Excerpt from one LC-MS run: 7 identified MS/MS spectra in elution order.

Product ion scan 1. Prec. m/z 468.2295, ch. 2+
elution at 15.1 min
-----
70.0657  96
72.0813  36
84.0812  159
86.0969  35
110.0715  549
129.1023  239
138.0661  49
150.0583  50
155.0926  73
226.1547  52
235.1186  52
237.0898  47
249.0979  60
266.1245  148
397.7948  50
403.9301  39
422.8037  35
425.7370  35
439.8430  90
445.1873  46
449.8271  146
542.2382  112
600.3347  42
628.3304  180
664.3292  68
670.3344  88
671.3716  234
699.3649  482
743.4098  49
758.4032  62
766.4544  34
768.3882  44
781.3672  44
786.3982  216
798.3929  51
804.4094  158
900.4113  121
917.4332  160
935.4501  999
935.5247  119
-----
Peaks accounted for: y1 +M = 150.0583 | y2 +S = 237.0898 | y4 +HA = 445.1873 | y5 +P = 542.2382 | y6 +K = 670.3344 | y7 +Q = 798.3929 | b2 +HQ = 266.1245 | b5 +KPH = 628.3304 | b6 +A = 699.3649 | b7 +S = 786.3982 | y7-NH3 = 781.3672 | b2-NH3 = 249.0979 | b7-H2O = 768.3882 | a5 = 600.3347 | a6 = 671.3716 | a7 = 758.4032 | precursor = 935.4501 | int. KP = 226.1547 | int. PH = 235.1186 | P immonium = 70.0657 | K-NH3 immonium = 84.0812 | H immonium = 110.0715
Interpretation: HQKPHASM 99%
Theoretical neutral mass: 934.4443 Da
Stretches of unproven order: none

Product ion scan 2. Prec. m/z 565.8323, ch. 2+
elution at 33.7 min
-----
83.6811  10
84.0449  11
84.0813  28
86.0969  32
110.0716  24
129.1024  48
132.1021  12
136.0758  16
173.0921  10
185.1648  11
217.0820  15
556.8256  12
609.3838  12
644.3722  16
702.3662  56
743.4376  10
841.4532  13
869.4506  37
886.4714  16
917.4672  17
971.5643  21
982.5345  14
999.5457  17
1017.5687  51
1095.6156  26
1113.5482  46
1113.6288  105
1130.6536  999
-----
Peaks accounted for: y1 +L = 132.1021 | y5 = 609.3838 | b7 = 886.4714 | b8 +I = 999.5457 | b7-NH3 = 869.4506 | b8-NH3 = 982.5345 | a8 = 971.5643 | precursor-H2O(2+) = 556.8256 | precursor = 1130.6536 | L/I immonium = 86.0969 | H immonium = 110.0716
Interpretation: HIRDRAHIL 90%
Theoretical neutral mass: 1129.6469 Da
Stretches of unproven order: H1-D4, R5-H7

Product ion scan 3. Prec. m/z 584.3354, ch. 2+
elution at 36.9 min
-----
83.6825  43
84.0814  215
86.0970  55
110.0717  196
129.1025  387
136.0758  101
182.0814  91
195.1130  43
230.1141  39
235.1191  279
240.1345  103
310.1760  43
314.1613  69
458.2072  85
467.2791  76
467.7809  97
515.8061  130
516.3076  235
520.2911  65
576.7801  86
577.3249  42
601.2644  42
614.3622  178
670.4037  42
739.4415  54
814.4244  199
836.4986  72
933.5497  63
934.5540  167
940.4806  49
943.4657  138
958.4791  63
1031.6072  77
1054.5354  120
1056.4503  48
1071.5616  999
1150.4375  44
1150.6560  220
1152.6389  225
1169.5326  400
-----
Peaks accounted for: y6 = 739.4415 | y7 +P = 836.4986 | y8 +P = 933.5497 | y8(2+) = 467.2791 | y9(2+) +P = 515.8061 | b2 +HP = 235.1191 | b3-H2O = 314.1613 | K-NH3 immonium = 84.0814 | L/I immonium = 86.0970 | H immonium = 110.0717
Interpretation: HPPPHLKTQL 90%
Theoretical neutral mass: 1166.6560 Da
Stretches of unproven order: H5-L10

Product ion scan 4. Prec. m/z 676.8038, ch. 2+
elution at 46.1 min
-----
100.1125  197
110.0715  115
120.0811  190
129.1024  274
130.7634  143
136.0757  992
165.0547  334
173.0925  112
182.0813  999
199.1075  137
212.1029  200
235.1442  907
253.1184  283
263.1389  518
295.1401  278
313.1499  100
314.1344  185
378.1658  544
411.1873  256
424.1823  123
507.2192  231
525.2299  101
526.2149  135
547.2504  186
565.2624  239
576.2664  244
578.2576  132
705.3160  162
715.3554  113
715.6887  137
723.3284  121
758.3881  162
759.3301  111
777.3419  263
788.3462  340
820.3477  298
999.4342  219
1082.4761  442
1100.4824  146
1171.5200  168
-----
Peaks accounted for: y1 +Y = 182.0813 | y2 +A = 253.1184 | y5 +PNT = 565.2624 | y7 +PD = 777.3419 | b2 +YV = 263.1389 | b3 +D = 378.1658 | b5 +PT = 576.2664 | b7 +PD = 788.3462 | b9 +PN = 999.4342 | b10 +T = 1100.4824 | b11 +A = 1171.5200 | y5-H2O = 547.2504 | y7-H2O = 759.3301 | b10-H2O = 1082.4761 | a2 = 235.1442 | int. TA = 173.0925 | int. PT = 199.1075 | int. PN = 212.1029 | int. PNT-H2O = 295.1401 | int. PNT = 313.1499 | int. DPT = 314.1344 | int. DPTP = 411.1873 | int. PDPN = 424.1823 | int. PDPNT = 525.2299 | Y immonium = 136.0757
Interpretation: YVDPTPDPNTAY 99%
Theoretical neutral mass: 1351.5932 Da
Stretches of unproven order: Y1-V2, P4-T5, P6-D7, P8-N9

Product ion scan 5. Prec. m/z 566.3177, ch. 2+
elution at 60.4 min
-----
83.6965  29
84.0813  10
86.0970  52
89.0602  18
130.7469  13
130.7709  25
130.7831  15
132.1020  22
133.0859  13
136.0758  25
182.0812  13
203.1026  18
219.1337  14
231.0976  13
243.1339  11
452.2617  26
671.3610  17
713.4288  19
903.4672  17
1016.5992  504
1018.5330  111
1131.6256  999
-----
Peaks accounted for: y1 +L = 132.1020 | y2 +S = 219.1337 | y6 = 713.4288 | y8 +FR = 1016.5992 | b5-NH3 = 671.3610 | precursor = 1131.6256 | L/I immonium = 86.0970
Interpretation: DFRLRPQSL 99%
Theoretical neutral mass: 1130.6196 Da
Stretches of unproven order: F2-R3, L4-Q7

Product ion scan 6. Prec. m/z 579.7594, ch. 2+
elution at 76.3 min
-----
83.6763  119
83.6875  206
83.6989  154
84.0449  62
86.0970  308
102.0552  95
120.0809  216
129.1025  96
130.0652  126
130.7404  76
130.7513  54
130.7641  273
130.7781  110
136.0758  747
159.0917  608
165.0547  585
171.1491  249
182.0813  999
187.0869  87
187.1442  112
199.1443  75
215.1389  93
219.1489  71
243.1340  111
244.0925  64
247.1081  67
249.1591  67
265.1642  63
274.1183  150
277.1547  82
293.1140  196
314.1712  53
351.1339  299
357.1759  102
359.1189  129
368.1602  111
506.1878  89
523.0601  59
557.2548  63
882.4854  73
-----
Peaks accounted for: y1 +Y = 182.0813 | y2 +W = 368.1602 | b2 +VV = 199.1443 | b3 +D = 314.1712 | b5 +EN = 557.2548 | a2 = 171.1491 | int. EN = 244.0925 | int. SW = 274.1183 | int. DEN = 359.1189 | int. DENF = 506.1878 | E-H2O immonium = 84.0449 | E immonium = 102.0552 | F immonium = 120.0809 | Y immonium = 136.0758 | W immonium = 159.0917
Interpretation: VVDENFSWY 99%
Theoretical neutral mass: 1157.5029 Da
Stretches of unproven order: E4-N5, F6-S7

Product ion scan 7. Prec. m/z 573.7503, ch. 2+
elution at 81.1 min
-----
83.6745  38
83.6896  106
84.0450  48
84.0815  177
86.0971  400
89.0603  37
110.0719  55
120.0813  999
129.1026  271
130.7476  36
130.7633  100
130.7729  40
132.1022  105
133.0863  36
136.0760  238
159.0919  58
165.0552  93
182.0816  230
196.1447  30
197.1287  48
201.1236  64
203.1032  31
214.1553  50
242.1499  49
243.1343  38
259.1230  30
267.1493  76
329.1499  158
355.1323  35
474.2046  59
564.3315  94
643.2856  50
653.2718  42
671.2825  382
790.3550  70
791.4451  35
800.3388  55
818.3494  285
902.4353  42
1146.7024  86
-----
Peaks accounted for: y1 +Y = 182.0816 | y2 +F = 329.1499 | b6 = 671.2825 | b7 +F = 818.3494 | b6-H2O = 653.2718 | b7-H2O = 800.3388 | b8-H2O(2+) = 474.2046 | a6 = 643.2856 | a7 = 790.3550 | H immonium = 110.0719 | F immonium = 120.0813 | Y immonium = 136.0760
Interpretation: HSDTMVFFY 90%
Theoretical neutral mass: 1145.4852 Da
Stretches of unproven order: H1-V6

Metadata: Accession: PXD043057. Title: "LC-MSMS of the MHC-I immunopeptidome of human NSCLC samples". organism=Homo sapiens. There was no protease digestion in this experiment. The instrument in this experiment was orbitrap.